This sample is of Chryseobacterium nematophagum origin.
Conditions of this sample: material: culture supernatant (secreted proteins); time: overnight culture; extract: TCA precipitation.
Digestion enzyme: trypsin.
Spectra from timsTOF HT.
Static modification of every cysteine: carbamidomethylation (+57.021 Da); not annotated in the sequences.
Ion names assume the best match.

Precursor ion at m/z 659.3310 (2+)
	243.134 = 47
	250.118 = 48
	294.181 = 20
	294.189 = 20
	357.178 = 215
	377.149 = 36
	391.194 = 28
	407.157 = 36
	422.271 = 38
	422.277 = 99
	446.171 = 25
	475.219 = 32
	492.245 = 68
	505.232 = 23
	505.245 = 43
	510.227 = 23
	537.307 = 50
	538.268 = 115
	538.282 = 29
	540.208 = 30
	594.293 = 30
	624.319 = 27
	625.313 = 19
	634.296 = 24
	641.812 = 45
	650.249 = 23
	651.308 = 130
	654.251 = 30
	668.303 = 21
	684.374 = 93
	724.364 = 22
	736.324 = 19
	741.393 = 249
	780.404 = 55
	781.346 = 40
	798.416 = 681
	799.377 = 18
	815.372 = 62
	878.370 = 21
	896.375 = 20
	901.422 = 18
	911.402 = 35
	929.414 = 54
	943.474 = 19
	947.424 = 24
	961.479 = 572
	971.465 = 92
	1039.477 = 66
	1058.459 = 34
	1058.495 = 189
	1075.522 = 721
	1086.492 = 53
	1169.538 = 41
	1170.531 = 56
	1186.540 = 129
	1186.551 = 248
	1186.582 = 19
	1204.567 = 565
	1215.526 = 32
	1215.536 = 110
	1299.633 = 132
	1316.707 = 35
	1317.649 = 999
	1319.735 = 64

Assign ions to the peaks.
ion	m/z
y2 +FK	294.181
y3 +K	422.277
y4 +D	537.307
y5 +F	684.374
y6 +G	741.393
y7 +G	798.416
y8 +Y	961.479
y9 +N	1075.522
y9(2+)	538.268
y10 +E	1204.567
b2 +IE	243.134
b3 +N	357.178
b7	781.346
b8 +D	896.375
y6-NH3	724.364
y7-H2O	780.404
y7-NH3(2+)	391.194
y8-H2O	943.474
y9-NH3	1058.495
y10-H2O	1186.551
b8-H2O	878.370
precursor	1317.649
internal GGFD	377.149
internal ENY	407.157

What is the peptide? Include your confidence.
#1 IENYGGFDKFK (0.99)